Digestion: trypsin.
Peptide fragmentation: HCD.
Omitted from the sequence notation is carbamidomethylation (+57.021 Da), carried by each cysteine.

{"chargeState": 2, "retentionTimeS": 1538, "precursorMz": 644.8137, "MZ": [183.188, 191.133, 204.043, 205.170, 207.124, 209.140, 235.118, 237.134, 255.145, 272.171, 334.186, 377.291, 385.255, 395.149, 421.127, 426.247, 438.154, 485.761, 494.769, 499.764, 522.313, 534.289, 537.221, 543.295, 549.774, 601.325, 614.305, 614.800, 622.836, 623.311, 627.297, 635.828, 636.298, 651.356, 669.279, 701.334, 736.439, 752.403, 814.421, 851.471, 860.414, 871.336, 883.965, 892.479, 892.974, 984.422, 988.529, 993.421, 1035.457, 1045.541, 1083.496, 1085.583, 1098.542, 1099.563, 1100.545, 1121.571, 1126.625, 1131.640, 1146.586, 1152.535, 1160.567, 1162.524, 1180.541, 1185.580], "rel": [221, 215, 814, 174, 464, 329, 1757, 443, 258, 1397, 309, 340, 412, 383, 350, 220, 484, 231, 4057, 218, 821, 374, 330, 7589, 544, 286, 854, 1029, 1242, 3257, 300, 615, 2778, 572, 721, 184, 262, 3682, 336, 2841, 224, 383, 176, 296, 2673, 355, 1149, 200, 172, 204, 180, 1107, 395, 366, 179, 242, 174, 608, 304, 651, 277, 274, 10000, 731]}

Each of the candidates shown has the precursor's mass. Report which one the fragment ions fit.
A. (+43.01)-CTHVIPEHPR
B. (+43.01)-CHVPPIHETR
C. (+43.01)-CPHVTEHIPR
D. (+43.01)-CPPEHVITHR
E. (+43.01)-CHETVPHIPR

Answer: C

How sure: high
Assignments:
mz,ion
272.171,y2
385.255,y3
522.313,y4
651.356,y5
752.403,y6
851.471,y7
988.529,y8
494.769,y8++
1085.583,y9
543.295,y9++
204.043,b1
438.154,b3
537.221,b4
255.145,y2-NH3
485.761,y8-H2O++
534.289,y9-H2O++
636.298,parent-NH3++
207.124,int(PH-CO)
209.140,int(HV-CO)
235.118,int(PH)
237.134,int(HV)
334.186,int(PHV)
701.334,int(PHVTEH)